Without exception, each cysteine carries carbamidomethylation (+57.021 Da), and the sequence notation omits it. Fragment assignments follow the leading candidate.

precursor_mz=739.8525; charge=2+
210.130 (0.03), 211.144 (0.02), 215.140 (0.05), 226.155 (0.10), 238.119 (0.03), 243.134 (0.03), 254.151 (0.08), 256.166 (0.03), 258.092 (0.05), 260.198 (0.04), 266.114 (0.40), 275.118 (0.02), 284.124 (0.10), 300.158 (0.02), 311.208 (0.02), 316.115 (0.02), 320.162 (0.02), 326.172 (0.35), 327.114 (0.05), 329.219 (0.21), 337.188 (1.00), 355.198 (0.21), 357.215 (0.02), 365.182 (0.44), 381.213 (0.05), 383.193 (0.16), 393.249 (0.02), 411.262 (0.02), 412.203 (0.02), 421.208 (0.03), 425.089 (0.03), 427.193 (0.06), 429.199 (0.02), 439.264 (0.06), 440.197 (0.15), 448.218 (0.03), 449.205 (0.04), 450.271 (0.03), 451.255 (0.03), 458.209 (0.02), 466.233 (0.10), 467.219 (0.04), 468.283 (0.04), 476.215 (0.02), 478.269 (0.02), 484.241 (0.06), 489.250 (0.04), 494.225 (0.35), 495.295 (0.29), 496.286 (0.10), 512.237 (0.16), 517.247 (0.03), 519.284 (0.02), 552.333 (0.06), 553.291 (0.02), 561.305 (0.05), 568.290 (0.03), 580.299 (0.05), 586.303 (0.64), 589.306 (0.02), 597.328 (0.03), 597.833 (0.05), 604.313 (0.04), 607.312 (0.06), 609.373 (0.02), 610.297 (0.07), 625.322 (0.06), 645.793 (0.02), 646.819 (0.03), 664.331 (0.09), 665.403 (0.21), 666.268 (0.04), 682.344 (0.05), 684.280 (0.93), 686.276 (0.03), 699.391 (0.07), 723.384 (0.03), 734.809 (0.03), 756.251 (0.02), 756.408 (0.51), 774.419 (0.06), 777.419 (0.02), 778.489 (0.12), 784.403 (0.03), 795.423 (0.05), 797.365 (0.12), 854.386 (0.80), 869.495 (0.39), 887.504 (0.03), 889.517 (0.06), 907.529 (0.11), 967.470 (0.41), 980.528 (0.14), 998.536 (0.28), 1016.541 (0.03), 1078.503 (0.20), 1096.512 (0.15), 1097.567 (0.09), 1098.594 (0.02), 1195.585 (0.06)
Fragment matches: y(5) at 684.280 | y(7) at 854.386 | y(5)-H3PO4 at 586.303 | y(7)-H3PO4 at 756.408 | b(4)-H2O at 365.182 | y(8) at 967.470 | b(3)-H2O at 266.114 | y(8)-H3PO4 at 869.495 | b(5)-H2O at 494.225 | int. PVE at 326.172 | y(9)-H3PO4 at 998.536 | a(4) at 355.198 | y(3)-H3PO4 at 329.219 | y(9)-H2O at 1078.503 | b(4) at 383.193 | b(5) at 512.237 | y(9) at 1096.512 | y(6) at 797.365 | b(3) at 284.124 | b(7)-H2O at 664.331 | int. GPV at 254.151 | y(6)-H3PO4 at 699.391 | y(3) at 427.193 | b(6)-H2O at 607.312 | y(8)++ at 484.241 | y(10) at 1195.585 | b(6) at 625.322 | int. EI-CO at 215.140 | int. PC at 258.092 | b(8) at 795.423 | b(7) at 682.344 | y(11)-H3PO4++ at 597.833 | y(2) at 260.198 | y(4)-H3PO4 at 489.250 | y(5)-H2O at 666.268 | a(6) at 597.328 | int. PCS[+79.9663] at 425.089 | y(11)++ at 646.819 | int. EI at 243.134 | b(8)-H2O at 777.419 | int. LP at 211.144 | int. EIG at 300.158
Interpretation: EGPVEIGLPCS[+79.9663]IK
Est. probability: 99%
Chemical formula: C61H104N15O23PS
Theoretical neutral mass: 1477.6888 Da
Precursor error: +1.1 ppm
Matched intensity: 67%
Protein match: Protein kinase C theta type (PRKCQ, Q04759)
Protein positions: 313-325
Protein's organism: Homo sapiens
Order not fixed by the main ion series: E1-G2, P9-C10, I12-K13

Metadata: Sampled organism(s): Homo sapiens. Experimental condition: strain: Jurkat (CD22BBz CAR clone) co-incubated with NALM6; material: cells; time: 15 min co-incubation; extract: phosphopeptides (TiO2 and Fe-NTA enrichment); fraction: high pH fraction 6. Digestion protease: trypsin. Instrument used: Q Exactive HF-X. Fragmentation used: HCD.